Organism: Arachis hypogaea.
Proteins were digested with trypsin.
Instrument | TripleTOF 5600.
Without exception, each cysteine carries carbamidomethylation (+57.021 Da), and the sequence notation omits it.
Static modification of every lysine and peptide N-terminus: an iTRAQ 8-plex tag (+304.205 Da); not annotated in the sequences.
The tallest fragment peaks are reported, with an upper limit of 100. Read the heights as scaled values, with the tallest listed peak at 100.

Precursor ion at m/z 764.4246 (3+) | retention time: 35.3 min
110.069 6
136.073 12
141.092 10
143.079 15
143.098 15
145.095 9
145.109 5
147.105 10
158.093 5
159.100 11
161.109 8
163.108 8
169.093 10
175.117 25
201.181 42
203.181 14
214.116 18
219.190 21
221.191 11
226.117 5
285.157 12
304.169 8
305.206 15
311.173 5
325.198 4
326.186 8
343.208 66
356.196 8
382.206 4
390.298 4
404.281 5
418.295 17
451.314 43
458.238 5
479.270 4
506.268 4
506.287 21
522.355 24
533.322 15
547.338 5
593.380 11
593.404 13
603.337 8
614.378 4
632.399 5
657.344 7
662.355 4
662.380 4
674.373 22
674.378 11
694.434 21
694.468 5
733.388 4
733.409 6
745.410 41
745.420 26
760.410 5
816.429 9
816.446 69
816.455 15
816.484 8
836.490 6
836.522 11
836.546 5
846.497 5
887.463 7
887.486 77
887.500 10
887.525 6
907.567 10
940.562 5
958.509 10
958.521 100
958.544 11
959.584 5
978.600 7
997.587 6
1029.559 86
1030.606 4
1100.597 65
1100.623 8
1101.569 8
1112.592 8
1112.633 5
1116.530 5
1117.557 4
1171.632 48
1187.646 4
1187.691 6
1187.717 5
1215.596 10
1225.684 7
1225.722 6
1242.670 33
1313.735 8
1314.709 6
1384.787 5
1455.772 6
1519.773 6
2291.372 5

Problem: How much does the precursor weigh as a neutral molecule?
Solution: 2290.252 Da, which is the difference m/z − 1.00728 multiplied by 3.

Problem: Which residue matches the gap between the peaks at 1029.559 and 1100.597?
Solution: The spacing comes out at 71.038. That corresponds to alanine (A), residue mass 71.037.

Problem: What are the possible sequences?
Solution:
1. SNPAAAAAAAAAAAAAATAAK, 99%

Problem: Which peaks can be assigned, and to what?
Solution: internal AAA 214.12; internal AAAA 285.16; internal PAAA 311.17; internal PAAAA 382.21; y1 451.31; b2 506.29; y2 522.36; y3 593.40; b3 603.34; b4-NH3 657.34; b4 674.38; y4 694.43; b5 745.41; b6 816.46; y6 836.52; b7 887.49; y7 907.57; b8 958.52; y8 978.60; b9 1029.56; b10 1100.60; b11 1171.63; b12 1242.67; b13 1313.74; b15 1455.77